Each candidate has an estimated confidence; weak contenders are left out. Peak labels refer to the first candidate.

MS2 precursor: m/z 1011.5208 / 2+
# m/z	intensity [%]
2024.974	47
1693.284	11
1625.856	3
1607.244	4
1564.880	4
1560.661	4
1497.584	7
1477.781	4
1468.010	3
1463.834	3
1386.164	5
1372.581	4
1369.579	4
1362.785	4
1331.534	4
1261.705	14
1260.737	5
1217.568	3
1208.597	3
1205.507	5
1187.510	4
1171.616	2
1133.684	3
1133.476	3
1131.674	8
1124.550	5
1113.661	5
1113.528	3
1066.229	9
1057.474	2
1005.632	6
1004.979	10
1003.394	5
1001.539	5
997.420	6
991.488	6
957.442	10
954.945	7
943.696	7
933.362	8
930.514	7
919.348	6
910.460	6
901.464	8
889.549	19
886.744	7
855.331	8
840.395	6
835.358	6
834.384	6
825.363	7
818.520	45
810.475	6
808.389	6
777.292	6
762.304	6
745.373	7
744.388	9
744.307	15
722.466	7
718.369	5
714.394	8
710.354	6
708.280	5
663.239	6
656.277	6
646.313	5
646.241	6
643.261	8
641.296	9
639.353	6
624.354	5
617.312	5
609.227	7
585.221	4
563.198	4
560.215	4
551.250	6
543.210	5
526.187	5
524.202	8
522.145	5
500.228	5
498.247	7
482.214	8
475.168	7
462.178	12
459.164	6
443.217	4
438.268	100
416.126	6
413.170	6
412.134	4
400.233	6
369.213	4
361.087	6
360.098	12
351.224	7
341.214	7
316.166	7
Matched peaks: nothing assigned
Putative peptide: not identified

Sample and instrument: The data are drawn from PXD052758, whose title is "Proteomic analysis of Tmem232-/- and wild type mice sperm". Species of origin: Mus musculus. The sample: material: sperm from caudal epididymis; time: 8 weeks old; multiplexed genotypes: Tmem232 knockout and wild type. Protease: trypsin. The instrument used was timsTOF Pro. The software merged each recognised isotope cluster into one peak at charge 1.